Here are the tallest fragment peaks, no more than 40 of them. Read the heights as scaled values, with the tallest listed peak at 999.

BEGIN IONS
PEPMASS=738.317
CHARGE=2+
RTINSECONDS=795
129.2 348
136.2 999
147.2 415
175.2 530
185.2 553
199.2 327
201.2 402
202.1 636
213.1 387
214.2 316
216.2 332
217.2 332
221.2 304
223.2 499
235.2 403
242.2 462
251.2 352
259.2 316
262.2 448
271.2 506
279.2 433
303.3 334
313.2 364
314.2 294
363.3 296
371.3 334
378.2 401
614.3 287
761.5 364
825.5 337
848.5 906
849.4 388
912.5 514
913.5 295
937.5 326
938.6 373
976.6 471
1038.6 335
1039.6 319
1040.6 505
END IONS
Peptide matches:
1. SNSM[+15.9949]QSFNEM[+15.9949]LR (confidence 0.90)
Mods: oxidation on M4 and oxidation on M10 | Molecular formula: C58H94N18O23S2 | Monoisotopic mass: 1474.6181 Da | Share of listed intensity explained: 20% | From protein: Tumor protein D53 homolog isoform X1 (726199, A0A7M7INA3) | Protein positions: 334-345 | Organism: Apis mellifera | Order not fixed by the main ion series: S1-N2, S3-M4, F7-L11
Peak labels: 175.2 (y1); 202.1 (b2); 271.2 (b3-18); 825.5 (y6); 912.5 (y7); 913.5 (y7 isotope); 1040.6 (y8)

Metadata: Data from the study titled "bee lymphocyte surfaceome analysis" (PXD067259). The material is from Apis mellifera. Sample details: material: hemocytes; extract: cell-surface tryptic shaving peptides. Digested with trypsin. MS/MS on Orbitrap Exploris 240, fragmentation by HCD. Low-resolution MS/MS; allow 0.5 m/z on fragment masses.